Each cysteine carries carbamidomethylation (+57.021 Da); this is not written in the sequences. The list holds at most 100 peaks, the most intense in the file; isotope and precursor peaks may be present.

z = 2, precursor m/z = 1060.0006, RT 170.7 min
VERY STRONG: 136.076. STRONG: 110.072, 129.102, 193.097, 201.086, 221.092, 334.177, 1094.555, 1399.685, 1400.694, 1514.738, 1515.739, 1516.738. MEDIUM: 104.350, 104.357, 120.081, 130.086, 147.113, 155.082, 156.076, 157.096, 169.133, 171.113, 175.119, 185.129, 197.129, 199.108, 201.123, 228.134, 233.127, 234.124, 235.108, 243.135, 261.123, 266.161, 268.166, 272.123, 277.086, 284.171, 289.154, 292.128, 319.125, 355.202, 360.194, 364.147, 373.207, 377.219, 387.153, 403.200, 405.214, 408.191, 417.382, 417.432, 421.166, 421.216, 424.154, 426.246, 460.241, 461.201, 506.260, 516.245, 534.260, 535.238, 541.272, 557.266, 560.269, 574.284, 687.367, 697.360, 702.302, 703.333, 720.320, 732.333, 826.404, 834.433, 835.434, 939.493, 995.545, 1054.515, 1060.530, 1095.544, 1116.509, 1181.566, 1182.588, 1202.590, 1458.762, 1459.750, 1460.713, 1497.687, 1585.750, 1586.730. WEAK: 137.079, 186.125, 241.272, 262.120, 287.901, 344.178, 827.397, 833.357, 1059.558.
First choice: LGYAEADPTFDIEGVDAAHK (very high, 99%)
Mods: none
Elemental formula: C94H139N23O33
Bond coverage: 15 of 19
Peak labels: imm. H 110.072 | imm. F 120.081 | y_1-18 129.102 | y_1-17 130.086 | imm. Y 136.076 | imm. Y iso1 137.079 | y_1 147.113 | GV internal 157.096 | b_2 171.113 | GY-28 internal 193.097 | PT internal 199.108 | AE internal 201.086 | GY internal 221.092 | YA internal 235.108 | IE internal 243.135 | y_2-18 266.161 | AEA internal 272.123 | y_2 284.171 | GYA internal 292.128 | b_3 334.177 | y_3 355.202 | a_4 377.219 | AEAD internal 387.153 | b_4 405.214 | y_4 426.246 | DPTF internal 461.201 | a_5 506.260 | b_5-18 516.245 | b_5 534.260 | y_5 541.272 | PTFDI internal 574.284 | y_7 697.360 | b_7-18 702.302 | PTFDIE internal 703.333 | b_7 720.320 | y_8 826.404 | y_9 939.493 | y_10 1054.515 | y_13 1399.685 | y_13 iso1 1400.694 | y_14-17 1497.687 | y_14 1514.738 | y_14 iso1 1515.739 | y_14 iso2 1516.738 | y_15 1585.750

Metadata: Sample from Bordetella bronchiseptica. Sample conditions: material: cells; medium: Stainer-Scholte medium. Protein cleavage by trypsin. Acquisition instrument: Q Exactive.